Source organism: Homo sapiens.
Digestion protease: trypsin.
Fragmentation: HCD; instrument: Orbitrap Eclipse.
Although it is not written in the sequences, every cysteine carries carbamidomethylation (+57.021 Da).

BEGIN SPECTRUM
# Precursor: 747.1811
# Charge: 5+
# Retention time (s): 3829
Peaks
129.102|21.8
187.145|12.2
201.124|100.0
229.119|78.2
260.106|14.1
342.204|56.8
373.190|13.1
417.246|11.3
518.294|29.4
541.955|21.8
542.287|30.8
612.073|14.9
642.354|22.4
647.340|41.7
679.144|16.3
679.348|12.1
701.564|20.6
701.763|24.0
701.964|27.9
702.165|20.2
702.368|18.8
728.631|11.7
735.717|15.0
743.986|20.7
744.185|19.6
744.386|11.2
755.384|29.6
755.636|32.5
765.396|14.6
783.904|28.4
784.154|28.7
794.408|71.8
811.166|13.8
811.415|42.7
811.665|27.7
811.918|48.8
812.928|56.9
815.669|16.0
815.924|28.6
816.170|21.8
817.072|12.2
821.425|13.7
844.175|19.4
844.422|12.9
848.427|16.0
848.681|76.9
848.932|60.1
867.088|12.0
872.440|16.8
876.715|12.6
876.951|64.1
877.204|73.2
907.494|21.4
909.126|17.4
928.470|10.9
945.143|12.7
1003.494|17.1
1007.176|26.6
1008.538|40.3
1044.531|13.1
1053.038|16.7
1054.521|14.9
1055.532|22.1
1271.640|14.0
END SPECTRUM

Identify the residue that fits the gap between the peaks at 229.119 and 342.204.
Between the peaks lies a gap of 113.085, matching leucine or isoleucine (L/I), for which the residue mass is 113.084.

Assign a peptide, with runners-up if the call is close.
1. DILMQIGKQEDEKVVNMHPQDFKTLFETIER (prob. 99%)

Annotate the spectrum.
mz,ion
201.124,a2
229.119,b2
342.204,b3
373.190,int. LMQ
417.246,y3
518.294,y4
541.955,y13^3
542.287,y13^3+i
642.354,y10^2
647.340,y5
701.564,y29^5
701.763,y29^5+i
701.964,y29^5+2i
702.165,y29^5+3i
702.368,y17^3
755.384,y12-NH3^2
794.408,y6
817.072,b21^3
872.440,y14-NH3^2
907.494,y7
945.143,y23^3
1003.494,y16^2
1008.538,y8
1044.531,y26^3
1053.038,y17^2
1271.640,b11